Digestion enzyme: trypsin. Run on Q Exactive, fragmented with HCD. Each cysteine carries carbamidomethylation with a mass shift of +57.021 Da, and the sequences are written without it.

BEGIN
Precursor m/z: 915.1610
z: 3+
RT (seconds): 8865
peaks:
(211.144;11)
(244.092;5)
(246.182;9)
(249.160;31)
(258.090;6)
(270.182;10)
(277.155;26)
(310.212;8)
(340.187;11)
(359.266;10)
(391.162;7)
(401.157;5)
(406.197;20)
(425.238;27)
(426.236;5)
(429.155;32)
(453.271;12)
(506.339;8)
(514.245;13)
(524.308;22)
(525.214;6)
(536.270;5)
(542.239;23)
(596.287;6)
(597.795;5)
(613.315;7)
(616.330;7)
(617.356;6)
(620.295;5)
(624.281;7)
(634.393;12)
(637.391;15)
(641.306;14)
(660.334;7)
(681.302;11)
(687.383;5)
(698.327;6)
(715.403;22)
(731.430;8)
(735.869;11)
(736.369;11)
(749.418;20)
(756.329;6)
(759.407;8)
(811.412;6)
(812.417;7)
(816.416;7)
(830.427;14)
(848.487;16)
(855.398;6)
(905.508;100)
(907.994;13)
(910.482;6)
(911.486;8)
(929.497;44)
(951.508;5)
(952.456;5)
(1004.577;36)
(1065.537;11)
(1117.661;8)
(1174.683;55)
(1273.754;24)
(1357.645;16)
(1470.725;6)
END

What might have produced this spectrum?
1. YIEPIVDVPCGNIVGLVGVDQFLVK [near certain]

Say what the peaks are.
905.51 [y_8] | 1174.68 [y_11] | 929.50 [b_8] | 1004.58 [y_9] | 429.16 [PCGN internal] | 249.16 [a_2] | 425.24 [PIVD internal] | 277.16 [b_2] | 1273.75 [y_12] | 542.24 [PCGNI internal] | 524.31 [PIVDV internal] | 715.40 [b_6] | 749.42 [y_6] | 406.20 [b_3] | 848.49 [y_7] | 1357.65 [b_12] | 641.31 [PCGNIV internal] | 830.43 [b_7] | 907.99 [y_17++] | 634.39 [y_5] | 453.27 [IEPI internal] | 211.14 [PI internal] | 340.19 [IEP internal] | 270.18 [IVG internal] | 359.27 [y_3] | 246.18 [y_2] | 310.21 [PIV internal] | 911.49 [b_8-H2O] | 506.34 [y_4] | 1117.66 [y_10] | 616.33 [b_5] | 391.16 [DQF internal] | 812.42 [b_7-H2O] | 258.09 [PC internal] | 1470.73 [b_13] | 244.09 [DQ internal]

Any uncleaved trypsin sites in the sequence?
None present.

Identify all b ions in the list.
b2, b3, b5, b6, b7, b8, b12 and b13.